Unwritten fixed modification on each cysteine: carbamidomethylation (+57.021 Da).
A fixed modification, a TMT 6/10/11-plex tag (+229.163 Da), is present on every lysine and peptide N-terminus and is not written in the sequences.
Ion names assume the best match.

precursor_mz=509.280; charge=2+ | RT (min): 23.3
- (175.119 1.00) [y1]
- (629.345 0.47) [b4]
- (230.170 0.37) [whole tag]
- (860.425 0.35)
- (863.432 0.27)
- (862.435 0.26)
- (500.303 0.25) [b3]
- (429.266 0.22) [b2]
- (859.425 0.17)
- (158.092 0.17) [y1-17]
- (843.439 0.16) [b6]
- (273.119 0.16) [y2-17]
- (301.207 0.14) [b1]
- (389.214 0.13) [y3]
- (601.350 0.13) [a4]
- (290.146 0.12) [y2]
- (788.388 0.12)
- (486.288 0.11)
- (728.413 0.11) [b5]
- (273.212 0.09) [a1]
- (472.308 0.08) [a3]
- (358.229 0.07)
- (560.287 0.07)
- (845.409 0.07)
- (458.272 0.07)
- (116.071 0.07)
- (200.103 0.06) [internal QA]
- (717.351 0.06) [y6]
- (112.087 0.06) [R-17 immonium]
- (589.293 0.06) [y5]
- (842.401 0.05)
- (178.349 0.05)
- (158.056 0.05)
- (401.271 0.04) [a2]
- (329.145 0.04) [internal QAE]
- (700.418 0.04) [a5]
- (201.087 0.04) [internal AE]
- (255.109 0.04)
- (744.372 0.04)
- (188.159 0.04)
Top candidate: AQAEVDR [very likely, 85%]; or other [long shot, 15%]
Formula: C39[13C]4H73N12[15N]O15
Explained intensity: 68%
Bonds covered: 6 of 6
Measured neutral mass: 1016.545 Da
Stretches of unproven order: none

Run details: Species listed for the study: Homo sapiens and Mus musculus. Conditions of this sample: material: patient-derived xenograft tumor; clinical group: ER-positive breast cancer; fraction: 05. Peptides were generated by digestion with trypsin. The fragmentation method was HCD, and the measurements were made on LTQ Orbitrap.